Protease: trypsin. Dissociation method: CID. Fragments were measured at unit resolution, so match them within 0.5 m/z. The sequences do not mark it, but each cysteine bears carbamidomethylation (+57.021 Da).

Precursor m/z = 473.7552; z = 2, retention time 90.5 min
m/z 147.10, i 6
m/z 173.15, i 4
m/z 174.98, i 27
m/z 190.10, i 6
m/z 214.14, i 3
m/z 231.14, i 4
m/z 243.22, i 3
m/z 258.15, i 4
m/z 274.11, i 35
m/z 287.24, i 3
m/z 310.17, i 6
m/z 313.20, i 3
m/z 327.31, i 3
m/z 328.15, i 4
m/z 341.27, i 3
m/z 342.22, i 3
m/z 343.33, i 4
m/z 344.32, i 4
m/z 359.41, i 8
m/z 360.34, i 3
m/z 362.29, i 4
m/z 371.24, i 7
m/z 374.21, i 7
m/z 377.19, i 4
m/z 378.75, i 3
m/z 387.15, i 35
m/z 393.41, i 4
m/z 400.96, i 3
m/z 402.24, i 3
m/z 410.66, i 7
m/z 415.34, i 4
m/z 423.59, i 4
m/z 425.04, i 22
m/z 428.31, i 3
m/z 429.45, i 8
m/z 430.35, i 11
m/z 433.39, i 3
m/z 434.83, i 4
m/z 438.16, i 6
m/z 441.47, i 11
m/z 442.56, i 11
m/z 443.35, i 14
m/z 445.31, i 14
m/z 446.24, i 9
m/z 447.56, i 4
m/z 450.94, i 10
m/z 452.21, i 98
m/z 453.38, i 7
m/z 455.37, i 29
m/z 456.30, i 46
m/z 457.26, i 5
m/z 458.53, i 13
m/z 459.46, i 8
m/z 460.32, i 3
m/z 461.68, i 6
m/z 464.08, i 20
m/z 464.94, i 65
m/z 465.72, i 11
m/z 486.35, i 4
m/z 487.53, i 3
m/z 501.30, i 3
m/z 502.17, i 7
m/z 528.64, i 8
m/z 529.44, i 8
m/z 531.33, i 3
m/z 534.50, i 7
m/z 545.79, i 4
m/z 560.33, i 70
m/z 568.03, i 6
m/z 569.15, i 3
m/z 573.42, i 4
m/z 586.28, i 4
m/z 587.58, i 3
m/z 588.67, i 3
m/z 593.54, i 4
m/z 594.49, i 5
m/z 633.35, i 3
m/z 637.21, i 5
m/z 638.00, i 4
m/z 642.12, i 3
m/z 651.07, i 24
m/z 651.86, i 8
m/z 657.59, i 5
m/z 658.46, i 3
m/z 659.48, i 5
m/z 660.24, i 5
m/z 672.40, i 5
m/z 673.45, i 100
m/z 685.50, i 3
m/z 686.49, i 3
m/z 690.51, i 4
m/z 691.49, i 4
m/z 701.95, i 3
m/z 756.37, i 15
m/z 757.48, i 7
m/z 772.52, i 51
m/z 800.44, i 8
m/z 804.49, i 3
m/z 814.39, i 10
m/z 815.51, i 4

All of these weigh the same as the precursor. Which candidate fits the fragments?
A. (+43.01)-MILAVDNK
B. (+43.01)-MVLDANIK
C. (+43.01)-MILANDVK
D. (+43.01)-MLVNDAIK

Answer: B
A count of matched b and y ions gives 9 for A, 12 for B, 9 for C and 9 for D.

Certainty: probable, 90%
Fragment annotation: 673.45 = y6+; 560.33 = y5+; 464.94 = prec-H2O++; 772.52 = y7+; 387.15 = b3+; 274.11 = b2+; 174.98 = b1+; 445.31 = y4+; 800.44 = b7+; 374.21 = y3+; 502.17 = b4+; 243.22 = y2-NH3+; 428.31 = y4-NH3+